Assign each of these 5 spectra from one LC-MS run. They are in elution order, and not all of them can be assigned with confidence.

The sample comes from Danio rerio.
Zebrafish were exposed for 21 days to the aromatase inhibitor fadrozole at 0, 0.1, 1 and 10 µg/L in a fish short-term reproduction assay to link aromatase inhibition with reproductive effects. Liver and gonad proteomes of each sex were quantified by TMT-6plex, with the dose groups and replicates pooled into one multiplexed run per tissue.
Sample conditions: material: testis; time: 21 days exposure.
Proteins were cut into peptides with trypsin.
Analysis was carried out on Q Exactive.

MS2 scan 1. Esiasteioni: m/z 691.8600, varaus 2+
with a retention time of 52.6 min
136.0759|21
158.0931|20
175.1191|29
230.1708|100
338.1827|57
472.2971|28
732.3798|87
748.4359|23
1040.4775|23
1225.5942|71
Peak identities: y_1+ = 175.1191, y_2+ = 338.1827, y_8+ = 1040.4775, b_2+ = 472.2971, b_4+ = 732.3798, y_1-NH3+ = 158.0931, immonium Y = 136.0759, intact tag = 230.1708
Call: (+229.16)-LEMEIAEYR
Confidence in the match: 99%

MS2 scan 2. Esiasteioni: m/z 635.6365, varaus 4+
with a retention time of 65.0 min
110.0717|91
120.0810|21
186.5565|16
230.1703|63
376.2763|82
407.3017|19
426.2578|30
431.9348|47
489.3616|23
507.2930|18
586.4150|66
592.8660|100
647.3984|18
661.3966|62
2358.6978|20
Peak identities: y_1+ = 376.2763, y_2+ = 489.3616, y_3+ = 586.4150, b_3++ = 407.3017, b_6++ = 592.8660, b_7++ = 661.3966, immonium H = 110.0717, immonium F = 120.0810, intact tag = 230.1703
Call: (+229.16)-IIK(+229.16)PC(+57.02)NHVLSVSFPIK(+229.16)
Confidence in the match: 90%

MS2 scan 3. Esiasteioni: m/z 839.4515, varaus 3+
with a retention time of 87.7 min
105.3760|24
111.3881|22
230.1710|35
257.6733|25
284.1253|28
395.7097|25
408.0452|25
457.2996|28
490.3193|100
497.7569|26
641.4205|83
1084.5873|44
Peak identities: y_3+ = 490.3193, b_2+ = 457.2996, b_4+ = 641.4205, b_8+ = 1084.5873, int. PAD = 284.1253, intact tag = 230.1710
Call: (+229.16)-QVIAEGQEPADFWVNLGGK(+229.16)
Confidence in the match: 60%

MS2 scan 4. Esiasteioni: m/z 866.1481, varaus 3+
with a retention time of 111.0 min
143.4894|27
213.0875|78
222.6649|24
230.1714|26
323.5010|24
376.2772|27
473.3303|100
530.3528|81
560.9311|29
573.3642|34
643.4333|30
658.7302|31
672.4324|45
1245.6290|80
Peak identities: y_1+ = 376.2772, y_2+ = 473.3303, y_3+ = 530.3528, y_4+ = 643.4333, b_3+ = 573.3642, b_4+ = 672.4324, b_9+ = 1245.6290, int. PD = 213.0875, intact tag = 230.1714
Call: (+229.16)-LVMVEEDAEPDALIQALGPK(+229.16)
Confidence in the match: 90%

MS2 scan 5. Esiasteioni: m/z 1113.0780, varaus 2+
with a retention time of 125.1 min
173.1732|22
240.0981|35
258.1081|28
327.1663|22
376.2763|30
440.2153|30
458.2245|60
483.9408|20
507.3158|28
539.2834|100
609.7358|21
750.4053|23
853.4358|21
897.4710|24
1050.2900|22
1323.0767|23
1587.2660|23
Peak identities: y_1+ = 376.2763, y_2+ = 507.3158, y_4+ = 750.4053, y_5+ = 897.4710, b_3+ = 258.1081, b_5+ = 458.2245, b_3-H2O+ = 240.0981, b_5-H2O+ = 440.2153, b_6-H2O+ = 539.2834
Call: (+42.01)-ASGVTVEETVLTVFNEMK(+229.16)
Confidence in the match: 90%